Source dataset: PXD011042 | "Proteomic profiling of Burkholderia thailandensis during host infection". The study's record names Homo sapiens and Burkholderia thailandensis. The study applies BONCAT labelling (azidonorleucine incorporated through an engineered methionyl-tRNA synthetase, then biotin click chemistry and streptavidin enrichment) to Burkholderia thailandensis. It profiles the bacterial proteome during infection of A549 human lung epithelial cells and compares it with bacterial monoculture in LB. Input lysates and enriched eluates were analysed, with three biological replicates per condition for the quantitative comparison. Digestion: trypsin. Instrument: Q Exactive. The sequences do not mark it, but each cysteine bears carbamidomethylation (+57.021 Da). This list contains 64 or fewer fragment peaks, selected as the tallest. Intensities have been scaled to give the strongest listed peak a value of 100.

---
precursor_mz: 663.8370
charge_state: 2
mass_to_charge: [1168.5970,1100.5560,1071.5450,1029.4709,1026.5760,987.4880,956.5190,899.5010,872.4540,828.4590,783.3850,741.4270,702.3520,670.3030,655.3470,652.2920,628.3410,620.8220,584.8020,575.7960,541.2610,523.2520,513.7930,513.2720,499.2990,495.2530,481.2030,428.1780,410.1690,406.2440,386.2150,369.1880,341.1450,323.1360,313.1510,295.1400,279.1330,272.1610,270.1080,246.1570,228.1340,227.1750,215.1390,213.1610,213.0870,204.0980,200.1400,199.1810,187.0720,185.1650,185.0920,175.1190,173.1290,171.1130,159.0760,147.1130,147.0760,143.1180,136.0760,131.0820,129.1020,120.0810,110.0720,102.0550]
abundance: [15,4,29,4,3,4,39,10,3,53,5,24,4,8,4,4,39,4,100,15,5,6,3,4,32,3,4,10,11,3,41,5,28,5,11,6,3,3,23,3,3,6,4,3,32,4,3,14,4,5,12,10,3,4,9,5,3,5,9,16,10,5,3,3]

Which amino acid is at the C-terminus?
R, that is, arginine.

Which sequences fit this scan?
SAPDGASLELPNR
Chance of being right: 0.99

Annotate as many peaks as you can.
102.0550  immonium E
131.0820  a2+
159.0760  b2+
175.1190  y1+
185.0920  int PD-CO
213.0870  int PD
228.1340  a3+
270.1080  int PDG
272.1610  int ASL
341.1450  int APDG
369.1880  y3-NH3+
386.2150  y3+
410.1690  b5-H2O+
428.1780  b5+
481.2030  b6-H2O+
499.2990  y4+
541.2610  int PDGASL
575.7960  y11-H2O++
584.8020  y11++
628.3410  y5+
741.4270  y6+
828.4590  y7+
899.5010  y8+
956.5190  y9+
1071.5450  y10+
1168.5970  y11+